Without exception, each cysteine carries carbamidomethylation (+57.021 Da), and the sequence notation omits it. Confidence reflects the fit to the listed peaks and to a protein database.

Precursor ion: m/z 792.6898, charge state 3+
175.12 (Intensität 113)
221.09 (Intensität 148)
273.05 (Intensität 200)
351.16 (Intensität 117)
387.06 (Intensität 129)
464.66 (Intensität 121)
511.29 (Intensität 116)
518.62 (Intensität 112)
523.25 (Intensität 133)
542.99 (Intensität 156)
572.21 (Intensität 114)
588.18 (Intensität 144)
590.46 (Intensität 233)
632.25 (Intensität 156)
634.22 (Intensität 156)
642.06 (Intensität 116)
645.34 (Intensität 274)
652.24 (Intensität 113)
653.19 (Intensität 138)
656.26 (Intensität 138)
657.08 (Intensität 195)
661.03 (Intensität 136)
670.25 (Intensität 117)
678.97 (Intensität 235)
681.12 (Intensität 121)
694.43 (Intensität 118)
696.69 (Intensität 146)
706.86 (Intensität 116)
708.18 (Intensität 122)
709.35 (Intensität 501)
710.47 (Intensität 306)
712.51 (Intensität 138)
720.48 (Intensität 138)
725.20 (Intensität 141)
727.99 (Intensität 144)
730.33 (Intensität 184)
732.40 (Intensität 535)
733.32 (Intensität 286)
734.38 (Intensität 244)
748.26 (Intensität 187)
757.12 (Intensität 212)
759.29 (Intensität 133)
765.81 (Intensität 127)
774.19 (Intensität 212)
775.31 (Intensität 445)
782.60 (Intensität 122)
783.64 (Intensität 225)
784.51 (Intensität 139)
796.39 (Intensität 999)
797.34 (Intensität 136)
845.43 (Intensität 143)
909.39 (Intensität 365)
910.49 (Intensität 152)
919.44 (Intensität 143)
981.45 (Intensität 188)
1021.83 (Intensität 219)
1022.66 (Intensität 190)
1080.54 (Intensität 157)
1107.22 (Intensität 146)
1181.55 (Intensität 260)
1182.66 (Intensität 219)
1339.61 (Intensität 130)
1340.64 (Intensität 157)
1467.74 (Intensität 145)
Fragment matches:
| m/z | ion |
|---|---|
| 175.12 | y1 |
| 221.09 | b2 |
| 523.25 | y4 |
| 642.06 | b11^2 |
| 652.24 | y5 |
| 670.25 | b12^2 |
| 709.35 | y6 |
| 732.40 | y20-H2O^3 |
| 796.39 | y7 |
| 797.34 | y7 isotope |
| 909.39 | y8 |
| 910.49 | y8 isotope |
| 981.45 | b8 |
| 1080.54 | b9 |
| 1107.22 | y20^2 |
| 1181.55 | b10 |
| 1182.66 | b10 isotope |
| 1339.61 | b12 |
| 1467.74 | b13 |
Peptide call: YGLSCERDVTTGQLSGESNM[Oxidation]R (0.99)
PTMs: oxidation on M20
Elemental formula: C94H154N30O38S2
Mass error: -0.3 ppm
Explained intensity: 38%
Bonds covered: 13 of 20
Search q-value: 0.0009
Order not fixed by the main ion series: L3-D8, S18-M20

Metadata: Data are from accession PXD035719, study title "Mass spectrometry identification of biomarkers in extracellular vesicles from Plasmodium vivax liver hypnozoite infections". Plasma-derived extracellular vesicles from P. vivax-infected liver-chimeric FRG huHep mice were profiled by proteomics. Mice were uninfected, infected by mosquito bite or intravenous sporozoites, and some were treated with MMV048, tafenoquine or DMSO to enrich latent hypnozoites. The aim is to find parasite proteins in EVs as hypnozoite biomarkers. Plasma EVs isolated by size-exclusion chromatography, digested with PreOmics kit, analysed on EASY-nLC 1200 with Orbitrap Fusion Lumos, DDA, 90 min gradient. The sample: material: plasma extracellular vesicles. Proteolysis: trypsin. Run on Orbitrap Fusion Lumos, fragmented with HCD. Fragment masses are of low resolution, good to about 0.5 m/z.